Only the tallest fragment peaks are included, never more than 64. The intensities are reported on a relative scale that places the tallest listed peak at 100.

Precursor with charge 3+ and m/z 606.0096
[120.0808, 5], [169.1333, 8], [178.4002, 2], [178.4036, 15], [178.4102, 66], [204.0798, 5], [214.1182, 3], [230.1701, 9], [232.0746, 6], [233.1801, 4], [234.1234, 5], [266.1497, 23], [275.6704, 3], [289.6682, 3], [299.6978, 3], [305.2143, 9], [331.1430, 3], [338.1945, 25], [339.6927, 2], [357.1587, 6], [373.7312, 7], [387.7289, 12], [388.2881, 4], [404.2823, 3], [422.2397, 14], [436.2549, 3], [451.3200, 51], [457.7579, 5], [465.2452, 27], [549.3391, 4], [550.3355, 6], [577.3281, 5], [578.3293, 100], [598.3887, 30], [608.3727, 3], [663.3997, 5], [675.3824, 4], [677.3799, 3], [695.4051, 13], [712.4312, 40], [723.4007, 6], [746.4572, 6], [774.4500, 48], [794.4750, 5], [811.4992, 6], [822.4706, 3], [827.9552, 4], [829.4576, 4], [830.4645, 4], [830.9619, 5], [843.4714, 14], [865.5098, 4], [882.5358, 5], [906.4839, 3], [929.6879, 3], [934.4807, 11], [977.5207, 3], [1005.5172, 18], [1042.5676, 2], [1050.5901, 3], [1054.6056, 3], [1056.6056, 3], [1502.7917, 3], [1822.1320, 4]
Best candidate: [+304.2071]-C[+57.0215]LPVC[+57.0215]AVNFK[+304.2071]
Posterior probability: 0.99
Other possibilities: none
PTMs: a TMTpro tag on the N-terminus, carbamidomethylation on C1, carbamidomethylation on C5 and a TMTpro tag on K10
Chemical formula: C69[13C]14H136N16[15N]4O20S2
Error: +2.1 ppm
Explained intensity: 59%
Cleavages seen: 9 of 9
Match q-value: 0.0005
Protein: Chitobiosyldiphosphodolichol beta-mannosyltransferase (ALG1, Q9BT22)
Protein's organism: Homo sapiens
Observed mass: 1815.007 Da
Termini: one end was not made by the enzyme
Annotated peaks: 451.3200 y1, 598.3887 y2, 299.6978 y2(2+), 712.4312 y3, 811.4992 y4, 882.5358 y5, 1042.5676 y6, 465.2452 b1, 578.3293 b2, 675.3824 b3, 774.4500 b4, 934.4807 b5, 1005.5172 b6, 695.4051 y3-NH3, 794.4750 y4-NH3, 865.5098 y5-NH3, 550.3355 a2, 746.4572 a4, 906.4839 a5, 977.5207 a6, 204.0798 internal-C[+57.0215]A-CO, 214.1182 internal-VN, 232.0746 internal-C[+57.0215]A, 331.1430 internal-VC[+57.0215]A, 357.1587 internal-PVC[+57.0215], 120.0808 F immonium, 305.2143 intact tag

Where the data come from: Sample organism: Homo sapiens. Sample details: strain: HCT116; material: cell lysate; extract: soluble fraction after 48-58 °C heat gradient; multiplexed treatments: water control, O-acetyl-ADP-ribose, ADP-ribose, nicotinamide, NAD, AMP (1 mM each). The protease used was trypsin. Tandem mass spectra were obtained on Orbitrap Fusion Lumos by means of HCD fragmentation.